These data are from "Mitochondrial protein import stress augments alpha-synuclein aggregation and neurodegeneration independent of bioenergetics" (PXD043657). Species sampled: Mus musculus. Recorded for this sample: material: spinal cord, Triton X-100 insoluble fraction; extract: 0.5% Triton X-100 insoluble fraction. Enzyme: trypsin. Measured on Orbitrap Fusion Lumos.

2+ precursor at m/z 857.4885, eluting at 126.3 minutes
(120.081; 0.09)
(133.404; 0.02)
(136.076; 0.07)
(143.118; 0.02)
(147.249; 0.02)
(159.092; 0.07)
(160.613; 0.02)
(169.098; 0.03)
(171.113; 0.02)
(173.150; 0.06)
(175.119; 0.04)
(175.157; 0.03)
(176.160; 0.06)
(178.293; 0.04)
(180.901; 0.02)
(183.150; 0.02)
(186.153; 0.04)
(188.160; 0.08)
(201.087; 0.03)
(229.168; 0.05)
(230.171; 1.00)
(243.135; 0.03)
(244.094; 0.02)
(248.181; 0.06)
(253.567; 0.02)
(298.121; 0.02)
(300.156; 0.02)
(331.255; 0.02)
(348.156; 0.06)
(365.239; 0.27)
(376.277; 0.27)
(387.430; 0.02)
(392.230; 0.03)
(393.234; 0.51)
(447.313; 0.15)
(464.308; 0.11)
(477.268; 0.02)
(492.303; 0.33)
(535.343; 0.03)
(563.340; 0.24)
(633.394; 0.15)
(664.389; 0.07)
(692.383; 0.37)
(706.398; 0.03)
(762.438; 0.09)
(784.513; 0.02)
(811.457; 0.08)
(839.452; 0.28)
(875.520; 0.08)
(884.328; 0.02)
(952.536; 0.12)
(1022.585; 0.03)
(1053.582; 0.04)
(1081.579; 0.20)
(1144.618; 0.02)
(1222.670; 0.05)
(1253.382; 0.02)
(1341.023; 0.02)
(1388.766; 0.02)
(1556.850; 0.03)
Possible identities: {"(+229.16)-YVAEFLEWAK(+229.16)": "firm, 99%"}
Chemical formula: C78[13C]8H126N14[15N]2O20
Monoisotopic mass: 1712.9543 Da
Intensity explained: 84%
Bonds covered: 9 of 9
Protein's organism: Mus musculus
Precursor neutral mass: 1712.962 Da
Order not fixed by the main ion series: none
Fragment matches:
230.171: intact tag
393.234: b(1)
692.383: b(4)
492.303: b(2)
839.452: b(5)
365.239: a(1)
376.277: y(1)
563.340: b(3)
1081.579: b(7)
633.394: y(3)
447.313: y(2)
952.536: b(6)
464.308: a(2)
120.081: imm. F
762.438: y(4)
811.457: a(5)
875.520: y(5)
136.076: imm. Y
664.389: a(4)
159.092: imm. W
348.156: AEF internal
1222.670: y(8)
1053.582: a(7)
201.087: AE internal
1022.585: y(6)
243.135: LE internal
535.343: a(3)
143.118: VA-CO internal
171.113: VA internal
300.156: VAE internal